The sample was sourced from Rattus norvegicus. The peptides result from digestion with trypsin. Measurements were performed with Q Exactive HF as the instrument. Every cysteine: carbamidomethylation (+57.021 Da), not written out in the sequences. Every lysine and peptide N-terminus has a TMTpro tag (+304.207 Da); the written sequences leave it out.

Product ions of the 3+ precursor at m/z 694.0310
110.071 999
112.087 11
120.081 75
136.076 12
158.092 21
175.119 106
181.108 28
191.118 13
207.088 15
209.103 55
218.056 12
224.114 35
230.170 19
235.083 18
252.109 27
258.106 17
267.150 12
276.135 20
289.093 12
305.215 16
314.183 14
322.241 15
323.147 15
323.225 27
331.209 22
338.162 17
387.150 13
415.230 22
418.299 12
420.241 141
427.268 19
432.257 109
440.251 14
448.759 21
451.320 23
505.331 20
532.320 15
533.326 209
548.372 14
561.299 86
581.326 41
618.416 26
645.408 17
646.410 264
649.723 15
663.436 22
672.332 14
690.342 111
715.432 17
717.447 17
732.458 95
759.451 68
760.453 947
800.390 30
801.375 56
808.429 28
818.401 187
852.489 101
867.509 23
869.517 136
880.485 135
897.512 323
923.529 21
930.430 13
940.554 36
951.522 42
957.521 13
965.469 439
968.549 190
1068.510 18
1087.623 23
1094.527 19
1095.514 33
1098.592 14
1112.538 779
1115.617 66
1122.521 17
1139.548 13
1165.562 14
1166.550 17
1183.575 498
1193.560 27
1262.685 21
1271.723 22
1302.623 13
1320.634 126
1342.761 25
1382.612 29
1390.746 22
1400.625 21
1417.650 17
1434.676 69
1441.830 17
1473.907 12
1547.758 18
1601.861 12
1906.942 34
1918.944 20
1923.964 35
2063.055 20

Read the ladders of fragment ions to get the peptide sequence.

Neutral precursor mass: 2079.071 Da, from m/z 694.0310 at charge 3+.

y ions, from the C-terminus, starting at water plus a proton (19.018):
y1 175.119: +156.101 = R
y 331.209: +156.090 = maybe R, or G + V; order not shown
y 432.257: +101.048 = T
y 561.299: +129.042 = E
y 690.342: +129.043 = E
y 818.401: +128.059 = Q
y 965.469: +147.068 = F
y 1112.538: +147.069 = F
y 1183.575: +71.037 = A
y 1320.634: +137.059 = H
y 1434.676: +114.042 = N
y 1547.758: +113.082 = L/I
Delta (MH+ - last y): 532.32 = maybe D + L/I, or E + V, after taking off the terminal +304.21; order not shown

b-ion ladder, read starting at the N-terminus, from a single proton (1.007):
b1 420.241: +419.234 = D with the terminal +304.21
b2 533.326: +113.085 = L/I
b3 646.410: +113.084 = L/I
b4 760.453: +114.043 = N
b5 897.512: +137.059 = H
b6 968.549: +71.037 = A
b7 1115.617: +147.068 = F
b8 1262.685: +147.068 = F
b9 1390.746: +128.061 = Q

From these steps alone: DLLNHAFFQEET(156.090 Da)R. Mass does not tell L from I, so L stands for either.

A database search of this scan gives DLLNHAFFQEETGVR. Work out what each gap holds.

The gap of 156.090 is GV, calculated 156.090.
Peptide mass: 2079.071 Da (calculated).

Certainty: 0.99
Fragment matches: [(110.071, "imm H"), (112.087, "imm R-NH3"), (120.081, "imm F"), (158.092, "y1-NH3"), (175.119, "y1"), (181.108, "int. HA-CO"), (209.103, "int. HA"), (224.114, "int. NH-CO"), (252.109, "int. NH"), (258.106, "int. QE"), (276.135, "int. FQ"), (305.215, "cleaved tag"), (314.183, "y3-NH3"), (323.147, "int. NHA"), (331.209, "y3"), (387.150, "int. QEE"), (415.230, "y4-NH3"), (420.241, "b1"), (432.257, "y4"), (440.251, "b5-H2O^2"), (505.331, "a2"), (533.326, "b2"), (561.299, "y5"), (618.416, "a3"), (646.410, "b3"), (672.332, "y6-H2O"), (690.342, "y6"), (732.458, "a4"), (760.453, "b4"), (800.390, "y7-H2O"), (801.375, "y7-NH3"), (818.401, "y7"), (869.517, "a5"), (880.485, "b5-NH3"), (897.512, "b5"), (940.554, "a6"), (951.522, "b6-NH3"), (965.469, "y8"), (968.549, "b6"), (1087.623, "a7"), (1094.527, "y9-H2O"), (1095.514, "y9-NH3"), (1098.592, "b7-NH3"), (1112.538, "y9"), (1115.617, "b7"), (1165.562, "y10-H2O"), (1166.550, "y10-NH3"), (1183.575, "y10"), (1262.685, "b8"), (1302.623, "y11-H2O"), (1320.634, "y11"), (1390.746, "b9"), (1417.650, "y12-NH3"), (1434.676, "y12"), (1547.758, "y13")]